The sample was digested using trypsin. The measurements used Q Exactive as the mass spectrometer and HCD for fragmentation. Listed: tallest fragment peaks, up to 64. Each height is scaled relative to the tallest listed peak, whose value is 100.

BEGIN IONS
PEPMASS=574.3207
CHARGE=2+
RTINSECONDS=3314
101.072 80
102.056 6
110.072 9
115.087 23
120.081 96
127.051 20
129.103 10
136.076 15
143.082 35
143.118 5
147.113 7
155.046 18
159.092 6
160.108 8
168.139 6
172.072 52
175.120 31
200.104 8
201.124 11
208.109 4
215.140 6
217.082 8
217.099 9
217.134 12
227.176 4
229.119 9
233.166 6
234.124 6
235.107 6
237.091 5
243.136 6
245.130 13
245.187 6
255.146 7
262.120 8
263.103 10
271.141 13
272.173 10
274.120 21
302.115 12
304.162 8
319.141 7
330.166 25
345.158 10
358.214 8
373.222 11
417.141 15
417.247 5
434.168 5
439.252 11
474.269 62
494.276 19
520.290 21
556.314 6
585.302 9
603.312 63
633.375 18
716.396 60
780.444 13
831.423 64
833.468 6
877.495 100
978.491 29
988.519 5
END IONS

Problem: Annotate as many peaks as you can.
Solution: 175.120 (y1), 272.173 (y2), 373.222 (y3), 520.290 (y4), 633.375 (y5), 780.444 (y6), 877.495 (y7), 439.252 (y7++), 143.082 (b2), 271.141 (b3), 255.146 (y2-NH3), 494.276 (y8-H2O++), 115.087 (a2), 358.214 (int PFL), 101.072 (Q immonium), 120.081 (F immonium)

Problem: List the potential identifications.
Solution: AAQPFLFTPR [near certain, 99%]

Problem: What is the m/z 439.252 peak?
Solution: The ion y7++ gives the peak at m/z 439.252; it corresponds to the last 7 residues (PFLFTPR), charge 2+.

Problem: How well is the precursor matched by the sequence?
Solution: m/z calculated: 574.3166. Resulting error: +7.2 ppm.

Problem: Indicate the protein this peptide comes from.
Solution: Myosin-14 (MYH14, Q7Z406), residues 23 to 32.

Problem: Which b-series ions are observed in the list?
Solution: b2 and b3.